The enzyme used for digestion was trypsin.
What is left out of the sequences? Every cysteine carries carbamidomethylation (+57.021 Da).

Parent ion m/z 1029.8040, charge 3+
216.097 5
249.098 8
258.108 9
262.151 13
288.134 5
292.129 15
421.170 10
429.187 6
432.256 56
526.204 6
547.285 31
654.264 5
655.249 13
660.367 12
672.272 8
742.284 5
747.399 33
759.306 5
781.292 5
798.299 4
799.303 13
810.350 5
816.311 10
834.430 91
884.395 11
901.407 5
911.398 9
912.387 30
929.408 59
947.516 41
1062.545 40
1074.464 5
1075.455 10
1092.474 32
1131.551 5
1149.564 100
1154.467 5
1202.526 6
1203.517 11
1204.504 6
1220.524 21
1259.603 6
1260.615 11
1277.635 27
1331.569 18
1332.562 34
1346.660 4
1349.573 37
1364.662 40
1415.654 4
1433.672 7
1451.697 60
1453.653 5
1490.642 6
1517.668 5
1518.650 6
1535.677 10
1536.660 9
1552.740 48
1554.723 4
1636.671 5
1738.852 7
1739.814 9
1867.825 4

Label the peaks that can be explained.
216.097 -> int(SQ), 249.098 -> b2-NH3, 258.108 -> int(QE), 262.151 -> y2, 288.134 -> int(WT), 292.129 -> int(YQ), 421.170 -> int(YQE), 429.187 -> b3, 432.256 -> y4, 526.204 -> b4-NH3, 547.285 -> y5, 654.264 -> b5-H2O, 655.249 -> b5-NH3, 660.367 -> y6, 672.272 -> b5, 742.284 -> b6-NH3, 747.399 -> y7, 759.306 -> b6, 799.303 -> b7-NH3, 810.350 -> b13-NH3^2, 834.430 -> y8, 911.398 -> b8-H2O, 912.387 -> b8-NH3, 929.408 -> b8, 947.516 -> y9, 1062.545 -> y10, 1074.464 -> b9-H2O, 1075.455 -> b9-NH3, 1092.474 -> b9, 1131.551 -> y11-H2O, 1149.564 -> y11, 1202.526 -> b10-H2O, 1203.517 -> b10-NH3, 1220.524 -> b10, 1260.615 -> y12-NH3, 1277.635 -> y12, 1331.569 -> b11-H2O, 1332.562 -> b11-NH3, 1346.660 -> y13-H2O, 1349.573 -> b11, 1364.662 -> y13, 1433.672 -> y14-H2O, 1451.697 -> y14, 1552.740 -> y15

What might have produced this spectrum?
QHYNESGIYQEWTSSQSDISSIDGLSR, probability 0.99

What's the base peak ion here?
That peak, m/z 1149.564, is y11: the last 11 residues (SDISSIDGLSR), charge 1+.